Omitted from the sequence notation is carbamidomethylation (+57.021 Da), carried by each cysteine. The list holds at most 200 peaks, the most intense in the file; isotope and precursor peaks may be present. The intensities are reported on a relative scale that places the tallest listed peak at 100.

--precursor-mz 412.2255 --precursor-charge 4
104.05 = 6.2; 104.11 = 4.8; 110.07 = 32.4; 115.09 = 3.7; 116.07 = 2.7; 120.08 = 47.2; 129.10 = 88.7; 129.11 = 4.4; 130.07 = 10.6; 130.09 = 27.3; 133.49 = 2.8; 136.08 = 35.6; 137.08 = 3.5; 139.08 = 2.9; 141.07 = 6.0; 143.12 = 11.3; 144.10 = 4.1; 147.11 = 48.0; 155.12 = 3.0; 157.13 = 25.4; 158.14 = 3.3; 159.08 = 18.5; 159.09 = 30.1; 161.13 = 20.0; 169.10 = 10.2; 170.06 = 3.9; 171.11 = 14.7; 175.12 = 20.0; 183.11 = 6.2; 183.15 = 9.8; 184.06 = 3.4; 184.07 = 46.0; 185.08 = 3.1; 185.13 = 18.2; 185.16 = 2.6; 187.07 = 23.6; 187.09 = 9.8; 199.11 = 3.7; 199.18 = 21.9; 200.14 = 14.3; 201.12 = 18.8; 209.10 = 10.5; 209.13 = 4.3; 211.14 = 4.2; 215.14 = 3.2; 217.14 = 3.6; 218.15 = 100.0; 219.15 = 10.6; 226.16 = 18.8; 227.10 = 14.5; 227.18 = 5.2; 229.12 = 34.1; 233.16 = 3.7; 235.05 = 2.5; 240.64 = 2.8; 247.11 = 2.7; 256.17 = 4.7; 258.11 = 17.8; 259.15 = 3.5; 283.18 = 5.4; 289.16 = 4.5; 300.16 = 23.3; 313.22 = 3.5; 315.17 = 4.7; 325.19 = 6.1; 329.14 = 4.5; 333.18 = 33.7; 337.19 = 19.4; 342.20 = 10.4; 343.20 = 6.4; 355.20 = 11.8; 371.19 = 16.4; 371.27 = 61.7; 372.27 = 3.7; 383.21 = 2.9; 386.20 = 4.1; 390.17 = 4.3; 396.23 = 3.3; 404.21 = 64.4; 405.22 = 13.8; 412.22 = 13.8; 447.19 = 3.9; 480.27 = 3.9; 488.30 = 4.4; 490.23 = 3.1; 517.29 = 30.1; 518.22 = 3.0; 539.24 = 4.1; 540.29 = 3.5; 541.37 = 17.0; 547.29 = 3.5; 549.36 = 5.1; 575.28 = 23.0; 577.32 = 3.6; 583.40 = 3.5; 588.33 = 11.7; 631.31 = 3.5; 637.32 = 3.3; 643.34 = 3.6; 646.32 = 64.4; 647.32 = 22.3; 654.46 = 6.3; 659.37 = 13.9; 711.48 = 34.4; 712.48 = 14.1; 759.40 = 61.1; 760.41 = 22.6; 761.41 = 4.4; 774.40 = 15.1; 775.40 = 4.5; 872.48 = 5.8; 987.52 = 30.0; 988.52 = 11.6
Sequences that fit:
* KPEYGALLDAAIADAK [0.99]
Mods: none
Formula: C74H120N18O24
Monoisotopic mass: 1644.8723 Da
Mass error: +0.4 ppm
Explained intensity: 65%
Bonds covered: 13 of 15
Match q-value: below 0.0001
Protein match: Transaldolase (NCU02136, Q7SE40)
Protein positions: 46-61
Organism: Neurospora crassa
Neutral mass: 1644.873 Da
Residues whose order the peaks leave open: K1-P2, Y4-G5
Explained peaks:
129.10  y1-H2O
130.09  y1-NH3
136.08  immonium Y
137.08  immonium Y 13C
147.11  y1
157.13  int(AL-CO)
158.14  int(AL-CO) 13C
159.08  int(DA-CO)
169.10  b3-H2O 2+
185.13  int(AL)
187.07  int(DA)
199.11  int(PE-CO)
199.18  int(LL-CO)
200.14  y2-H2O
201.12  y2-NH3
209.13  b2-NH3
218.15  y2
219.15  y2 13C
226.16  b2
227.10  int(PE)
227.18  int(LL)
229.12  int(LD)
256.17  int(AAI)
258.11  int(DAA)
259.15  y5 2+
300.16  int(LDA)
315.17  y3-H2O
333.18  y3
337.19  b3-H2O
342.20  int(LLD)
355.20  b3
371.19  int(LDAA)
386.20  y4-H2O
390.17  int(PEY)
404.21  y4
405.22  y4 13C
447.19  int(PEYG)
517.29  y5
547.29  a5
575.28  b5
588.33  y6
631.31  int(PEYGAL)
646.32  b6
647.32  b6 13C
659.37  y7
759.40  b7
760.41  b7 13C
761.41  b7 13C2
774.40  y8
775.40  y8 13C
872.48  b8
987.52  b9

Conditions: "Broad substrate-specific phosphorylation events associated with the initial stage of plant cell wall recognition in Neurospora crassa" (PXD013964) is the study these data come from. The origin of the sample is Neurospora crassa. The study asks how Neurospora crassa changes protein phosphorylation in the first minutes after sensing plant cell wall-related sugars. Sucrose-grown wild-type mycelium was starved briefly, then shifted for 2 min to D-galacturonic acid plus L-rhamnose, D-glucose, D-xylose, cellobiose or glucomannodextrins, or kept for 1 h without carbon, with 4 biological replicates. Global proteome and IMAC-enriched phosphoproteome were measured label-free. Recorded for this sample: strain: FGSC 2489; genotype: wild type; medium: Vogel's salts, pre-grown on 2% sucrose; treatment: D-galacturonic acid + L-rhamnose; dose: 1 mM each; time: 2 minute. Cleaved with trypsin. The spectra were recorded on Q Exactive.